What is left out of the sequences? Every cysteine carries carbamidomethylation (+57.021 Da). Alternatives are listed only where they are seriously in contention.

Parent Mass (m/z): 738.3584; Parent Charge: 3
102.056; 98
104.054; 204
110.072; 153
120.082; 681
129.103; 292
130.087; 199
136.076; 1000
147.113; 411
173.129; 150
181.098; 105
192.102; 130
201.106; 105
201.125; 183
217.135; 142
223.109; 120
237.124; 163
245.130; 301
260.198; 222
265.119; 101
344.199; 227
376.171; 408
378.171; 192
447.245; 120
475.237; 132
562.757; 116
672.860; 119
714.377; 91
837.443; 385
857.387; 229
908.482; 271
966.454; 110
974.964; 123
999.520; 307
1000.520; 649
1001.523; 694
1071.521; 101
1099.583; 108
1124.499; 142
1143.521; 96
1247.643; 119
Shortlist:
1. YTFSRSDPTSYAGYIEDLK 90%
Modifications: none
Elemental formula: C100H145N23O34
Cleavages seen: 7 of 18
From protein: Sodium/potassium-transporting ATPase subunit beta-3 (ATP1B3, P54709)
Position in protein: 93-111
Species: Homo sapiens
Measured neutral mass: 2212.053 Da
Order not fixed by the main ion series: Y1-T2, F3-D7, P8-S10, G13-D17
Peak identities: y(1) 147.113, y(2) 260.198, y(7) 837.443, y(8) 908.482, y(9) 1071.521, y(17)++ 974.964, b(2) 265.119, b(7) 857.387, y(1)-H2O 129.103, y(1)-NH3 130.087, y(17)-NH3++ 966.454, b(10)-H2O 1124.499, b(10)-H2O++ 562.757, a(2) 237.124, immonium E 102.056, immonium F 120.082, immonium Y 136.076

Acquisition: The material is from Homo sapiens. Experimental condition: method: Q Exactive, LC-MS/MS. Which fragmentation method? HCD.